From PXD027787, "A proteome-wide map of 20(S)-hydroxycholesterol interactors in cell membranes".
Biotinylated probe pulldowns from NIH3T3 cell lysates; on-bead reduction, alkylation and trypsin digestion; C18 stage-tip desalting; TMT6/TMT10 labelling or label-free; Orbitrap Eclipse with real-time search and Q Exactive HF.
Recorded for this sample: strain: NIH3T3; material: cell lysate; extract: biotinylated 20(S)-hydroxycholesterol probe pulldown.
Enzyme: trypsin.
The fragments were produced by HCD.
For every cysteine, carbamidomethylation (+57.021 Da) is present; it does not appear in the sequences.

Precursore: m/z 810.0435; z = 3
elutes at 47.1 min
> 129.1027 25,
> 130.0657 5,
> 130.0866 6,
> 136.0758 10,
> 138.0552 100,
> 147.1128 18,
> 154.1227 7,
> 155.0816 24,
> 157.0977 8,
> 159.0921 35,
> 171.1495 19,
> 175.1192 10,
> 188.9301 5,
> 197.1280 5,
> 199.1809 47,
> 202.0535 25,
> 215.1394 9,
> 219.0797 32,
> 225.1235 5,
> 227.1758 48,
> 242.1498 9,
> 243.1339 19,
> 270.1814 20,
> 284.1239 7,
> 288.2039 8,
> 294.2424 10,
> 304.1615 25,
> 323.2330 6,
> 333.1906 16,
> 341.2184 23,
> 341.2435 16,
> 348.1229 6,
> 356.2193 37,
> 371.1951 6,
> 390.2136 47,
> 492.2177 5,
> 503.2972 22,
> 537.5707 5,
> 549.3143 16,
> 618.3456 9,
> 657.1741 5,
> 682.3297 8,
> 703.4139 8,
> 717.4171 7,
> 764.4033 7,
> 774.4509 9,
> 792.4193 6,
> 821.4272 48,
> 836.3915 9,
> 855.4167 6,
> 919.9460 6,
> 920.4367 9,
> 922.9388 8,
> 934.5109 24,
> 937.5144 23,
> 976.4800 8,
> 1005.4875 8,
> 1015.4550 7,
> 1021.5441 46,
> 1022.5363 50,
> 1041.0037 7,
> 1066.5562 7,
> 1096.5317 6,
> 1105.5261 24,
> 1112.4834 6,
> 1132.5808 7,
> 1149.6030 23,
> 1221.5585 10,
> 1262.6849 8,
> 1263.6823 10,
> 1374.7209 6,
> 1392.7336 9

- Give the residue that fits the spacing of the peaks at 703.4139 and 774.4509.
  The residue mass of alanine (A) is 71.0371, which matches the gap of 71.0370.

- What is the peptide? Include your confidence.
  * AM(ox)EELEDREGWEYASLIGWK [near certain]

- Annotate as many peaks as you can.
  y1-H2O at 129.1027 | y1-NH3 at 130.0866 | imm. Y at 136.0758 | y1 at 147.1128 | b2-CH4SO at 155.0816 | imm. W at 159.0921 | b2 at 219.0797 | b3-CH4SO at 284.1239 | y2 at 333.1906 | b3 at 348.1229 | y3 at 390.2136 | y4 at 503.2972 | y6 at 703.4139 | y7 at 774.4509 | y14^2+ at 855.4167 | y15^2+ at 919.9460 | y8 at 937.5144 | y16^2+ at 976.4800 | y17^2+ at 1041.0037 | y9 at 1066.5562 | y18^2+ at 1105.5261 | b10-CH4SO at 1112.4834

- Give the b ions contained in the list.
  b2 and b3.

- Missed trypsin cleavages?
  Cleavage was missed after R8, for a total of 1.

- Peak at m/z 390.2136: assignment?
  For m/z 390.2136, the assignment is y3: the last 3 residues (GWK), charge 1+.

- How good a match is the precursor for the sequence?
  Calculation gives m/z 810.0424, hence an error of +1.4 ppm.